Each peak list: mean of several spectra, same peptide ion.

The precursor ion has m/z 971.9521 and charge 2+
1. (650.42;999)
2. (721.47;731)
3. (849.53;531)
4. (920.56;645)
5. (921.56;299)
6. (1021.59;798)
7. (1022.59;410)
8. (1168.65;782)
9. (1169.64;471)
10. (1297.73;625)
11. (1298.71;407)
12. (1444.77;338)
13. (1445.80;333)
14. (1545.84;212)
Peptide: AYYTFEFTAQAPNYTR
Chance of being right: 99%
Mods: none; Molecular formula: C91H123N21O27; Share of listed intensity explained: 100%; Bond coverage: 9 of 15
Peak labels:
1. (650.42;999) = y5
2. (721.47;731) = y6
3. (849.53;531) = y7
4. (920.56;645) = y8
5. (921.56;299) = y8 13C
6. (1021.59;798) = y9
7. (1022.59;410) = y9 13C
8. (1168.65;782) = y10
9. (1169.64;471) = y10 13C
10. (1297.73;625) = y11
11. (1298.71;407) = y11 13C
12. (1444.77;338) = y12
13. (1445.80;333) = y12 13C
14. (1545.84;212) = y13

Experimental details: Sample organism: Zea mays. Fragmentation: HCD. Fragment m/z values are accurate only to about 0.5.